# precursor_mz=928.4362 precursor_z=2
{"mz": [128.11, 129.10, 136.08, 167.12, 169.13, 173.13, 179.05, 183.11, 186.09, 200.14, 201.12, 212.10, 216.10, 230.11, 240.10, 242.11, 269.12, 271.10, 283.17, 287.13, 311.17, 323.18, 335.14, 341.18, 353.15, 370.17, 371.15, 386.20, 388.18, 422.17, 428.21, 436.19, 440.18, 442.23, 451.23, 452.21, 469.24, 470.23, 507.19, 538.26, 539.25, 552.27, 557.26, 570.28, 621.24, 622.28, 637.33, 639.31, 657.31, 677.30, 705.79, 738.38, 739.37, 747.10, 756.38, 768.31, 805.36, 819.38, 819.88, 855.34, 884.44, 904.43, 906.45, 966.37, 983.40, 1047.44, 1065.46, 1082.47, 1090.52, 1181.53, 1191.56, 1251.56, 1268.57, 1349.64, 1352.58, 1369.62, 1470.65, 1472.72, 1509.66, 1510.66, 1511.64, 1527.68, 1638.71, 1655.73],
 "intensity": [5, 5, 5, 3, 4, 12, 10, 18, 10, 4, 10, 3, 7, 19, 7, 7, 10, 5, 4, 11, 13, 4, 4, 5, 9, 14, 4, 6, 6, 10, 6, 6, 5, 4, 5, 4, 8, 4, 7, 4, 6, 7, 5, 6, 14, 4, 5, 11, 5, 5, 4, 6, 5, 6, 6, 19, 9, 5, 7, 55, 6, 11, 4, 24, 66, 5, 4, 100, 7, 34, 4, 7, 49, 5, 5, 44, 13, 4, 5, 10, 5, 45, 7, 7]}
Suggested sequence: VTQGTTSVVQSFNRGDC(cam) - 99%
Mods: carbamidomethylation on C17 | Precursor error: +2.6 ppm | Backbone bonds with an ion: 12 of 16 | Residues whose order the peaks leave open: V1-T2, N13-D16
Peak annotations: y1 (179.05) | y5 (621.24) | y6 (768.31) | y7 (855.34) | y8 (983.40) | y9 (1082.47) | y10 (1181.53) | y11 (1268.57) | y12 (1369.62) | y13 (1470.65) | y14 (1527.68) | y15 (1655.73) | b2 (201.12) | b4 (386.20) | y8-NH3 (966.37) | y12-NH3 (1352.58) | y14-H2O (1509.66) | y14-NH3 (1510.66) | y15-NH3 (1638.71) | y15-H2O 2+ (819.38) | b2-H2O (183.11) | b3-H2O (311.17) | b5-H2O (469.24) | b6-H2O (570.28) | b7-H2O (657.31) | b8-H2O (756.38) | a2 (173.13) | int. QG (186.09) | int. TQ-H2O (212.10) | int. QS (216.10) | int. TQ (230.11) | int. TQG-H2O (269.12) | int. TQG (287.13) | int. TQGT (388.18) | y15-H2O 2+ isotope (819.88)

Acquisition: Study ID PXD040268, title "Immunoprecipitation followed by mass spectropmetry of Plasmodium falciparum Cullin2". Organism: Plasmodium falciparum 3D7. Experimental condition: material: asexual blood-stage parasites (saponin-isolated); extract: anti-HA immunoprecipitate. Cleaved with trypsin. The mass spectrometer used was Q Exactive HF, with HCD as the fragmentation method.